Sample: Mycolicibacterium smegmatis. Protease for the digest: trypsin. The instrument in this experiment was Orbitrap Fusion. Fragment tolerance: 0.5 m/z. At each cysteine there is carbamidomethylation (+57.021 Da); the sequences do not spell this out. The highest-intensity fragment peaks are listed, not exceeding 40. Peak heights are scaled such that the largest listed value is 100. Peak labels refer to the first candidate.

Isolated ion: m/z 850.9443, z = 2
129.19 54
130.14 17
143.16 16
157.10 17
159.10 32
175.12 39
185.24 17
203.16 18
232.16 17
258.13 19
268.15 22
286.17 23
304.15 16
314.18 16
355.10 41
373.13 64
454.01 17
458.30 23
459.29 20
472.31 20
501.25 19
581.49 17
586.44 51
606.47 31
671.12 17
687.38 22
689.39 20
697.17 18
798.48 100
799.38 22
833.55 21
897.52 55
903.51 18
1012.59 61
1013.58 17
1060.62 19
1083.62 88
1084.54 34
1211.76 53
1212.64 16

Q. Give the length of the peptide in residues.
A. Peptide length = 17 residues.

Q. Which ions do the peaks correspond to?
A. {"157.10": "y1-H2O", "175.12": "y1 or a2", "185.24": "b2-H2O", "203.16": "b2", "286.17": "b3-H2O", "304.15": "b3", "373.13": "b4-H2O", "472.31": "b5-H2O", "586.44": "y6", "606.47": "y12++", "689.39": "b7", "798.48": "y8", "799.38": "y8 M+1", "897.52": "y9", "903.51": "b9", "1012.59": "y10", "1013.58": "y10 M+1", "1083.62": "y11", "1084.54": "y11 M+1", "1211.76": "y12", "1212.64": "y12 M+1"}

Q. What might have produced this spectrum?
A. DSTSVKADVPDVVAAAR
Certainty: secure

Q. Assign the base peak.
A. That's y8 at m/z 798.48, in other words the last 8 residues (PDVVAAAR), charge 1+.

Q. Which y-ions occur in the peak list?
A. y6, y8, y9, y10, y11 and y12.

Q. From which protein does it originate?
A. Glutamyl-tRNA(Gln) amidotransferase subunit A (gatA, I7FB57), residues 240 to 256.